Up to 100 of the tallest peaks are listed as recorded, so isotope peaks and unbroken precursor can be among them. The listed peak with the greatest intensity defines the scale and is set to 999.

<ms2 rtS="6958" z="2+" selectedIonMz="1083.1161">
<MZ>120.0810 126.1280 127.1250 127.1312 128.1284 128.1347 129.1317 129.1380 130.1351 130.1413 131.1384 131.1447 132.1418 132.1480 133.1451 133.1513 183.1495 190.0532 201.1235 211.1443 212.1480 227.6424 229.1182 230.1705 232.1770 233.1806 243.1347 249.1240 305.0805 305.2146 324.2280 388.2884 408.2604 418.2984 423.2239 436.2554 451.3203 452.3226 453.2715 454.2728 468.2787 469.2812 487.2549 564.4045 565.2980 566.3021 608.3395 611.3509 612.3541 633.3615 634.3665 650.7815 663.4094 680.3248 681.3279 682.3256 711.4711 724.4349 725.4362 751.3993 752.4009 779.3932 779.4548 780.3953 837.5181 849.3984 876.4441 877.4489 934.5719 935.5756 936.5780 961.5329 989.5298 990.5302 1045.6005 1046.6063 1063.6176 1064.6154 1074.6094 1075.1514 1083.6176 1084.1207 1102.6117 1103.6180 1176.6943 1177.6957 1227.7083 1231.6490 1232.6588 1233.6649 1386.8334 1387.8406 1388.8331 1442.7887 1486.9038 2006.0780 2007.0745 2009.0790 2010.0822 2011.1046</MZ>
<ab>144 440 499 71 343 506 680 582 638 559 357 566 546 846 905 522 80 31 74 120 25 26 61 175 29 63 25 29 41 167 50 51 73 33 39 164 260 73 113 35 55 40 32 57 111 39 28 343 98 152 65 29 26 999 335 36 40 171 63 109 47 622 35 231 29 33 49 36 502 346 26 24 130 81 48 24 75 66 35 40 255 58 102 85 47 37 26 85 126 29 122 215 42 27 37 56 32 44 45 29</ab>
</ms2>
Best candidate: [TMTpro]-MEDVPLLEPLIC[Carbamidomethyl]K[TMTpro] - almost certain, 99%
Monoisotopic mass: 2164.2133 Da
Precursor mass error: +2.0 ppm
Intensity explained: 87%
Backbone bonds with an ion: 12 of 12
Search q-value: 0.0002
Protein match: WD repeat-containing protein 20 (WDR20, Q8TBZ3)
Position in protein: 517-529
Species: Homo sapiens
Residues whose order the peaks leave open: none
Matched peaks: 680.32 -> b3; 133.15 -> reporter ion; 132.15 -> reporter ion; 129.13 -> reporter ion; 130.14 -> reporter ion; 779.39 -> b4; 129.14 -> reporter ion; 131.14 -> reporter ion; 130.14 -> reporter ion; 132.14 -> reporter ion; 133.15 -> reporter ion; 128.13 -> reporter ion; 934.57 -> y5; 127.13 -> reporter ion; 126.13 -> reporter ion; 131.14 -> reporter ion; 935.58 -> y5 isotope; 611.35 -> y2; 128.13 -> reporter ion; 681.33 -> b3 isotope; 451.32 -> y1; 780.40 -> b4 isotope; 724.43 -> y3; 305.21 -> whole tag; 436.26 -> b1; 989.53 -> b6; 1232.66 -> b8 isotope; 1386.83 -> y9; 211.14 -> PL internal; 453.27 -> PLLE internal; 565.30 -> b2; 751.40 -> a4; 1102.61 -> b7; 612.35 -> y2 isotope; 1103.62 -> b7 isotope; 1231.65 -> b8; 990.53 -> b6 isotope; 183.15 -> PL-CO internal; 1063.62 -> y6; 452.32 -> y1 isotope; 408.26 -> a1; 127.13 -> reporter ion; 1064.62 -> y6 isotope; 725.44 -> y3 isotope; 324.23 -> PLL internal; 876.44 -> b5; 1045.60 -> y6-H2O; 752.40 -> a4 isotope; 1176.69 -> y7; 566.30 -> b2 isotope; 1177.70 -> y7 isotope; 682.33 -> b3 2nd isotope; 877.45 -> b5 isotope; 454.27 -> PLLE internal isotope; 1074.61 -> parent-NH3^2+; 1233.66 -> b8 2nd isotope; 837.52 -> y4; 663.41 -> PLLEPL internal; 936.58 -> y5 2nd isotope; 212.15 -> PL internal isotope; 243.13 -> LE internal; 1046.61 -> y6-H2O isotope; 961.53 -> a6

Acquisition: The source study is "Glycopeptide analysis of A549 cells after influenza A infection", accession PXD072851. Sample conditions: organism: Homo sapiens; influenza A virus; strain: A549; material: cells; fraction: F14. The sample was digested using trypsin. Fragmentation type: HCD.